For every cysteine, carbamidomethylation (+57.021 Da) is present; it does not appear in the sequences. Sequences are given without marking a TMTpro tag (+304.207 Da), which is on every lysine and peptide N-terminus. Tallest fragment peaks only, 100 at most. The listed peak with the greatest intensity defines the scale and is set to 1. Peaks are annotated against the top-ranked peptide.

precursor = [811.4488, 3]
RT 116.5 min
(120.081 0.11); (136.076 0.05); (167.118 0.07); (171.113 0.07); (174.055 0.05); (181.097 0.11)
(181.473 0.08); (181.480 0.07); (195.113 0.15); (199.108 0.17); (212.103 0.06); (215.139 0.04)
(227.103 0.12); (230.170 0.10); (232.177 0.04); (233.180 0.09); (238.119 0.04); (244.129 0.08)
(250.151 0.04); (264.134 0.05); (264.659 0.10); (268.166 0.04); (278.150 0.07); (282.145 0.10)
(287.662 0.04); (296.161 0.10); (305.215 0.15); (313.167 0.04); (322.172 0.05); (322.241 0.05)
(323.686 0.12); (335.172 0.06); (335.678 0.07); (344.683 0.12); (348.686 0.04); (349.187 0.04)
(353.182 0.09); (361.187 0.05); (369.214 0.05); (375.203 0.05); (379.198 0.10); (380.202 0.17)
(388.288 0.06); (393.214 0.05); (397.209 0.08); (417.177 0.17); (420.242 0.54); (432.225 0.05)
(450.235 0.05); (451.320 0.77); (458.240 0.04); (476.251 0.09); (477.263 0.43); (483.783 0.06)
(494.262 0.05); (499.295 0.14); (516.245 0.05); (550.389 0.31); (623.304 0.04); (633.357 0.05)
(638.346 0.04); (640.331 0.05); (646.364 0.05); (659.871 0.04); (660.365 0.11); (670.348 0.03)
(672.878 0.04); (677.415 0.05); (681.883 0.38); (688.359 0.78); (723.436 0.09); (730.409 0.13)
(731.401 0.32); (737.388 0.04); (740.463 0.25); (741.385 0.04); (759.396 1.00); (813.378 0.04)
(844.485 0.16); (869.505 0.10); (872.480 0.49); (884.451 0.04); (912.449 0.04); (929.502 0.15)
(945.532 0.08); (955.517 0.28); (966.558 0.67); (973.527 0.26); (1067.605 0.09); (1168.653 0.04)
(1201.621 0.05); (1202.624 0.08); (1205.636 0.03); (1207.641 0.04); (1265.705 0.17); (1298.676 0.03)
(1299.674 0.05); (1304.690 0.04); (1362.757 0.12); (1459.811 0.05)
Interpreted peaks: 451.320 y1 +K; 550.389 y2 +V; 740.463 y3 +W[Trp->Kynurenin]; 869.505 y4 +E; 966.558 y5 +P; 483.783 y5++; 1067.605 y6 +T; 1168.653 y7 +T; 1265.705 y8 +P; 633.357 y8++; 1362.757 y9 +P; 681.883 y9++; 1459.811 y10 +P; 730.409 y10++; 420.242 b1 +D; 477.263 b2 +G; 688.359 b4 +PN; 759.396 b5 +A; 872.480 b6 +L; 973.527 b7 +T; 723.436 y3-NH3; 672.878 y9-H2O++; 670.348 b4-H2O; 741.385 b5-H2O; 955.517 b7-H2O; 660.365 a4; 731.401 a5; 844.485 a6; 945.532 a7; 167.118 internal PP-CO; 171.113 internal TP-CO; 181.097 internal TP-H2O; 195.113 internal PP; 199.108 internal TP; 212.103 internal PN; 215.139 internal LT; 227.103 internal PE; 278.150 internal TPP-H2O; 296.161 internal TPP; 393.214 internal TPPP; 397.209 internal PPTT; 417.177 internal PEW[Trp->Kynurenin]; 494.262 internal PPPTT; 516.245 internal PEW[Trp->Kynurenin]V; 623.304 internal PPTTPE; 305.215 tag ion
Best candidate: DGPNALTPPPTTPEW[Trp->Kynurenin]VK (90%)
Modified residues: oxidation to kynurenine on W15; Formula: C98[13C]14H176N22[15N]4O33; Monoisotopic mass: 2431.3244 Da; Mass error: +0.1 ppm; Precursor neutral mass: 2431.325 Da

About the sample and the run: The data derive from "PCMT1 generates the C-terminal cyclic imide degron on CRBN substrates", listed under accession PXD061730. The study covers Homo sapiens and Mus musculus. Enzymatic digestion was performed using trypsin. Peptides were fragmented with HCD and the spectra were recorded on Orbitrap Eclipse.